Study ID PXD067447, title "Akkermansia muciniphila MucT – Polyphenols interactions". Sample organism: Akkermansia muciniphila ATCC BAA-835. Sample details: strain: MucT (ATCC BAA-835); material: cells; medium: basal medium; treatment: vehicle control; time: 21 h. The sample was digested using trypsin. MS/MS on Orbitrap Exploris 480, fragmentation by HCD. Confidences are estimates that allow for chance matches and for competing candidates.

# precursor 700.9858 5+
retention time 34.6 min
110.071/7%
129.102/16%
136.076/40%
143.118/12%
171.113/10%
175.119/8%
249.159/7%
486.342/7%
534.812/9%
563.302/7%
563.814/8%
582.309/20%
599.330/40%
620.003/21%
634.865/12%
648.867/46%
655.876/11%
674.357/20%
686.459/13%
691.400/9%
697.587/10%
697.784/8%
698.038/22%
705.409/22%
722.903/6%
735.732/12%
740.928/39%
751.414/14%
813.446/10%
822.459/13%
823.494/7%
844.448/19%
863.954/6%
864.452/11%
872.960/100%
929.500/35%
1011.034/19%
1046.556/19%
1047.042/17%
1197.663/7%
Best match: VAKVRLTNGEEVIAYIGGEGHNLQEHSIVLVR
Assignment confidence: 0.90
Other contenders: none close
PTMs: none | Precursor mass error: +0.8 ppm | Explained intensity: 86% | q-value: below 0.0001 | Organism: Akkermansia muciniphila | Order not fixed by the main ion series: V1-A2, K3-E10, G18-E19, H21-H26, S27-I28, V29-V31
Matched peaks: 110.071 [imm(H)] | 136.076 [imm(Y)] | 143.118 [a2] | 171.113 [b2] | 175.119 [y1] | 486.342 [y4] | 534.812 [b10^2] | 563.302 [y15^3] | 582.309 [y16^3] | 599.330 [b11^2] | 620.003 [y17^3] | 648.867 [b12^2] | 674.357 [y18^3] | 686.459 [y6] | 697.587 [parent-NH3^5] | 697.784 [parent-NH3^5+i] | 698.038 [y19^3] | 705.409 [b13^2] | 722.903 [y12^2] | 735.732 [y20^3] | 740.928 [b14^2] | 751.414 [y13^2] | 822.459 [b15^2] | 844.448 [y15^2] | 863.954 [y16-H2O^2] | 864.452 [y16-NH3^2] | 872.960 [y16^2] | 929.500 [y17^2] | 1011.034 [y18^2] | 1046.556 [y19^2] | 1197.663 [b11]